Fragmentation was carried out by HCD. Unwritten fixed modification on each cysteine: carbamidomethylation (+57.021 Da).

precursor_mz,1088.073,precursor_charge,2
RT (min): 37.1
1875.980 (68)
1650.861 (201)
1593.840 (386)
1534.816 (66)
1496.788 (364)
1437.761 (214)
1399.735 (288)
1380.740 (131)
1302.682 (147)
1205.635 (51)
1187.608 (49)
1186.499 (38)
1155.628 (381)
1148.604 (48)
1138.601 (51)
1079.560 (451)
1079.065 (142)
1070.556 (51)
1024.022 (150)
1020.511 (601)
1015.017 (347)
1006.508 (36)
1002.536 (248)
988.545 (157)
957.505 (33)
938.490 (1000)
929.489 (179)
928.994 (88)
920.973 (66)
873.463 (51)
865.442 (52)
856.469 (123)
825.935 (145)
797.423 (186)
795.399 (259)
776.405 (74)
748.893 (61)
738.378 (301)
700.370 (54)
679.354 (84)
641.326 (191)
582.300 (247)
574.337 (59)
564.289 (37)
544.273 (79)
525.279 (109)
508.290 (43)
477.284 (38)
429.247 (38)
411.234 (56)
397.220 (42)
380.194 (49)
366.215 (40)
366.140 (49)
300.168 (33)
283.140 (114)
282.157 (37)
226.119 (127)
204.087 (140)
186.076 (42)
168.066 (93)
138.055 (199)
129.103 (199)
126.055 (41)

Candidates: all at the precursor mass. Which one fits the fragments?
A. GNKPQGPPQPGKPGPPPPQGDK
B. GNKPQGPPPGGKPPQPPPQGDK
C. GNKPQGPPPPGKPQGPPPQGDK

Choose C, GNKPQGPPPPGKPQGPPPQGDK. Looking at matched b and y ions, we get 25 for A, 27 for B and 33 for C.

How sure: 0.99
Labelled peaks:
y1-H2O 129.103
internal PQ 226.119
b3-H2O 282.157
b3-NH3 283.140
b3 300.168
b4-NH3 380.194
b4 397.220
internal KPQG 411.234
internal PPPGK 477.284
internal PGKPQ 508.290
b5 525.279
y5 544.273
b6-H2O 564.289
internal PPPPGK 574.337
b6 582.300
y6 641.326
b7 679.354
y14^2 700.370
y7 738.378
y15^2 748.893
b8 776.405
y8 795.399
y16^2 797.423
y17^2 825.935
b9 873.463
b19^2 928.994
y19-H2O^2 929.489
y19^2 938.490
b20^2 957.505
y20^2 1002.536
b21-NH3^2 1006.508
b21^2 1015.017
y10 1020.511
precursor-H2O^2 1079.065
precursor-NH3^2 1079.560
b12-NH3 1138.601
y11 1148.604
b12 1155.628
y12-H2O 1187.608
y12 1205.635
y13 1302.682
b14 1380.740
y14 1399.735
b15 1437.761
y15 1496.788
b16 1534.816
y16 1593.840
y17 1650.861
y19 1875.980